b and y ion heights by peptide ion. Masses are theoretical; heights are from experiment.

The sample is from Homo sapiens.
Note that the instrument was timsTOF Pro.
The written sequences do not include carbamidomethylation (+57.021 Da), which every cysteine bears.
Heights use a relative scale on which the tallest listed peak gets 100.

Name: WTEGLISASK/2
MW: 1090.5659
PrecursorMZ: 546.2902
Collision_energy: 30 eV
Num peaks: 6
305.182 59 y3
392.214 76 y4
505.298 92 y5
675.404 72 y7
804.446 40 y8
905.494 100 y9

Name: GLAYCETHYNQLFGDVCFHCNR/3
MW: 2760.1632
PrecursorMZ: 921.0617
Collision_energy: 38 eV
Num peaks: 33
242.150 60 b3
289.162 44 y2
405.213 34 b4
449.193 69 y3
496.713 78 y7++
582.737 66 y9++
586.251 35 y4
656.271 46 y10++
669.283 56 b11++
694.286 77 b6
712.814 75 y11++
725.825 43 b12++
733.320 53 y5
776.843 56 y12++
795.334 32 b7
799.359 67 b13++
827.870 77 b14++
885.383 58 b15++
893.351 40 y6
915.396 49 y14++
932.393 42 b8
983.925 67 y15++
992.419 50 y7
1088.467 44 b18++
1095.456 7 b9
1107.446 100 y8
1156.996 53 b19++
1164.467 29 y9
1178.986 47 y18++
1209.499 25 b10
1260.518 43 y19++
1311.536 43 y10
1337.558 31 b11

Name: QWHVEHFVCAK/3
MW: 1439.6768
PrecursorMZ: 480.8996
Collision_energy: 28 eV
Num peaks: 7
378.181 100 y3
445.713 72 y7++
452.204 64 b3
477.249 69 y4
624.317 69 y5
761.376 72 y6
890.419 7 y7

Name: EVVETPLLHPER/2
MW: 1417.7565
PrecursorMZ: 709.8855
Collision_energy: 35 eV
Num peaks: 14
229.118 10 b2
328.187 27 b3
401.214 26 y3
457.229 17 b4
538.273 54 y4
558.277 22 b5
651.357 47 y5
764.441 20 y6
768.414 15 b7
861.494 100 y7
962.542 30 y8
1018.557 17 b9
1091.584 23 y9
1190.653 14 y10

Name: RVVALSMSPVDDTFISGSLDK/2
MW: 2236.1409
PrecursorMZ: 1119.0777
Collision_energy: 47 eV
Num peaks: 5
375.224 76 y3
519.277 77 y5
606.309 100 y6
719.393 50 y7
1155.619 58 b11

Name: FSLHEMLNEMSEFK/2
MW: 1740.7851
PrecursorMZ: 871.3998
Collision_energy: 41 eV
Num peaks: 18
294.181 70 y2
423.224 81 y3
485.251 95 b4
510.256 73 y4
614.293 86 b5
641.296 56 y5
745.334 100 b6
770.339 65 y6
858.418 53 b7
884.382 79 y7
972.461 69 b8
1101.503 68 b9
1128.506 81 y9
1232.544 37 b10
1257.549 93 y10
1319.576 84 b11
1394.608 46 y11
1448.618 57 b12

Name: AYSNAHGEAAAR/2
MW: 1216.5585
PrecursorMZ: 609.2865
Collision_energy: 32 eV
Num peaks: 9
507.220 53 b5
517.273 68 y5
574.294 100 y6
644.279 64 b6
701.300 60 b7
711.353 56 y7
782.390 73 y8
896.433 40 y9
983.465 34 y10

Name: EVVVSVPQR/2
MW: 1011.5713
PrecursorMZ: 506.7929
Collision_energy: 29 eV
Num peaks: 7
229.118 55 b2
303.178 45 y2
400.230 35 y3
499.299 51 y4
586.331 100 y5
685.399 68 y6
784.468 59 y7

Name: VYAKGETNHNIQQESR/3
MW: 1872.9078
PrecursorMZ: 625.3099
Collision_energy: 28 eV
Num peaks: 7
263.139 31 b2
334.176 37 b3
462.271 26 b4
770.877 100 y13++
806.395 39 y14++
806.889 55 b14++
887.927 35 y15++